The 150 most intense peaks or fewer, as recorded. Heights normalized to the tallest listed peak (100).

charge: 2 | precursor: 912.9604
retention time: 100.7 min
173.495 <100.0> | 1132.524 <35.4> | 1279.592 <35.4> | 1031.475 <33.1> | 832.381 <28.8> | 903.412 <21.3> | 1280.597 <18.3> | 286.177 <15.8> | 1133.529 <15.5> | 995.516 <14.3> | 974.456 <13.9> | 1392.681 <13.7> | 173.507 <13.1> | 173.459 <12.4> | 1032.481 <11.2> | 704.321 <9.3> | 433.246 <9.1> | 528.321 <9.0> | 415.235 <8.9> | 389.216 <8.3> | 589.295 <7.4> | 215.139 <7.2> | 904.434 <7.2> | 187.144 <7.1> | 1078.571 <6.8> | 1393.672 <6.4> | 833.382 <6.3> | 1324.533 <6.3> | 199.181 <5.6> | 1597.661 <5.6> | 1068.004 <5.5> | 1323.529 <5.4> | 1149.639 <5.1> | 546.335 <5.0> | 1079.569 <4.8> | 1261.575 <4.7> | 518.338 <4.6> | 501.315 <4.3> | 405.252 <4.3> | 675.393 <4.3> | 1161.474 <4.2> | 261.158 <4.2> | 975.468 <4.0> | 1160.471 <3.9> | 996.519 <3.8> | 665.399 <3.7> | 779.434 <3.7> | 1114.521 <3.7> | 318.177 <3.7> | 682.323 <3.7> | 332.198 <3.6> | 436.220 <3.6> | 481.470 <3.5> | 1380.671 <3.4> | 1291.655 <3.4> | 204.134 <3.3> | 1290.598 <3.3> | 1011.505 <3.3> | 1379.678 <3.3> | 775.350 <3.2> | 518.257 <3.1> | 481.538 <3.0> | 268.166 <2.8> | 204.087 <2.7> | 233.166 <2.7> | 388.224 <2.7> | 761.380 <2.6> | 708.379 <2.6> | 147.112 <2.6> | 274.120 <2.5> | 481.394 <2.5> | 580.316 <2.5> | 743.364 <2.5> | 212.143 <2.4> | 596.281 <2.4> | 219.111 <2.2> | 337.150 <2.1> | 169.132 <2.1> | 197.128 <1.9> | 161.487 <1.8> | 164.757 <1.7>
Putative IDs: {"TLAFLFTGAAGADAEAGGGK": "firm"}
Formula: C81H125N21O27 | Cleavages seen: 18 of 19 | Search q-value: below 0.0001 | Order not fixed by the main ion series: T1-L2
Fragment annotation: y1 147.112 | y2 204.134 | y3 261.158 | y4 318.177 | y5 389.216 | y6 518.257 | y7 589.295 | y8 704.321 | y9 775.350 | y10 832.381 | y11 903.412 | y12 974.456 | y13 1031.475 | y14 1132.524 | y15 1279.592 | y16 1392.681 | b2 215.139 | b3 286.177 | b4 433.246 | b5 546.335 | y14-H2O 1114.521 | y15-H2O 1261.575 | y17-H2O++ 761.380 | b2-H2O 197.128 | b3-H2O 268.166 | b4-H2O 415.235 | b5-H2O 528.321 | b6-H2O 675.393 | a2 187.144 | a4 405.252 | prec-NH3++ 904.434 | AF internal 219.111 | LAF internal 332.198 | y10 M+1 833.382 | y13 M+1 1032.481 | y14 M+1 1133.529 | y15 M+1 1280.597 | y16 M+1 1393.672

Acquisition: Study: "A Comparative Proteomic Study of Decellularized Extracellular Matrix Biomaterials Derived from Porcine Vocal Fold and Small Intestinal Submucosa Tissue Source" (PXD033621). Taxonomy: Sus scrofa. Experimental condition: material: vocal fold; treatment: native (not decellularized). Proteins were proteolysed with trypsin. Instrument = Orbitrap Fusion.